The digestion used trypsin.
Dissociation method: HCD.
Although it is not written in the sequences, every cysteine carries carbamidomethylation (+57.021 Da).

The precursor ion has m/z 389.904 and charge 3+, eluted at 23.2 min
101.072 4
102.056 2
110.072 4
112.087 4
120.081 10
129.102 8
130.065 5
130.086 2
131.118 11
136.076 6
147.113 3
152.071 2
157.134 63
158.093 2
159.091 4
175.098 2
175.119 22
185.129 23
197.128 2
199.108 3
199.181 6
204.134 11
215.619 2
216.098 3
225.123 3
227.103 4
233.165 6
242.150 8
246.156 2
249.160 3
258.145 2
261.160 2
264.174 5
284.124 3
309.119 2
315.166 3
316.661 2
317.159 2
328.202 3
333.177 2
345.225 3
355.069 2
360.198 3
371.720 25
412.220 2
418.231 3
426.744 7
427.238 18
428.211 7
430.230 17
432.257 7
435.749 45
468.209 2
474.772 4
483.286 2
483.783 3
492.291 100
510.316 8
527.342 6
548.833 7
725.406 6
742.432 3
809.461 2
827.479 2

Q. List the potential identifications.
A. ALLQSQPVRR
Probability: 99%
Runners-up: nothing close

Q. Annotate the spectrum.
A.
mz,ion
175.119,y1
527.342,y4
264.174,y4++
328.202,y5++
742.432,y6
371.720,y6++
435.749,y7++
492.291,y8++
548.833,y9++
185.129,b2
158.093,y1-NH3
510.316,y4-NH3
725.406,y6-NH3
426.744,y7-H2O++
427.238,y7-NH3++
483.286,y8-H2O++
483.783,y8-NH3++
157.134,a2
197.128,internal PV
216.098,internal QS
242.150,internal LQ
412.220,internal SQPV
101.072,imm Q
112.087,imm R-NH3